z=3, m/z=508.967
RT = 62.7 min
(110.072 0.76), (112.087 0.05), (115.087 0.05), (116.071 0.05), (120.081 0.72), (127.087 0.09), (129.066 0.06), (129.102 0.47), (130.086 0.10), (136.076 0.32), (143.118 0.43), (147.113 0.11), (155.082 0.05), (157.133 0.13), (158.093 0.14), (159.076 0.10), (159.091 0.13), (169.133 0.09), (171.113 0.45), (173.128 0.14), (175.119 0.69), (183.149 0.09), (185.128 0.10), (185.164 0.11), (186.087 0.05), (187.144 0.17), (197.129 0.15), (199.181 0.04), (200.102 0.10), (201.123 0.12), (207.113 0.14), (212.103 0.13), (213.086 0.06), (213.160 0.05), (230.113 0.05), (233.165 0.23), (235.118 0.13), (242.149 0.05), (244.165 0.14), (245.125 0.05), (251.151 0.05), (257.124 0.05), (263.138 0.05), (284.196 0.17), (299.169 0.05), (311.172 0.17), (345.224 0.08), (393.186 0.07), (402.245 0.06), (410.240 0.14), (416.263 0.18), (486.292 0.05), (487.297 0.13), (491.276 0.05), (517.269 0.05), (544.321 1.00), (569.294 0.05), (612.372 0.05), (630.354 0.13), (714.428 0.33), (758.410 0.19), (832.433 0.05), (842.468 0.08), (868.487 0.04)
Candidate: VALVTGAAQGIGAAVAR
Assignment confidence: near certain
Monoisotopic mass: 1523.8784 Da | Protein: 2,3-dihydro-2,3-dihydroxybenzoate dehydrogenase (MXAN_3647, Q1D689) | Residues: 7-23 | Taxon: Myxococcus xanthus | Neutral mass: 1523.879 Da
Peak assignments: 112.087 = R-17 immonium; 143.118 = a2; 158.093 = y1-17; 171.113 = b2; 175.119 = y1; 200.102 = internal GAA; 212.103 = internal TGA-18; 230.113 = internal TGA; 242.149 = internal IGA; 257.124 = internal AQG; 284.196 = b3; 299.169 = internal QGI; 345.224 = y3; 416.263 = y4; 487.297 = y5; 544.321 = y6; 612.372 = b7; 714.428 = y8; 868.487 = b10

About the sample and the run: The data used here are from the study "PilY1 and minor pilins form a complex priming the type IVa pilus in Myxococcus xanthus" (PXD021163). The biological material was derived from Myxococcus xanthus DK 1622. The sample: strain: DK1622 derivative. Proteins were proteolysed with trypsin. Analysis was carried out on Q Exactive.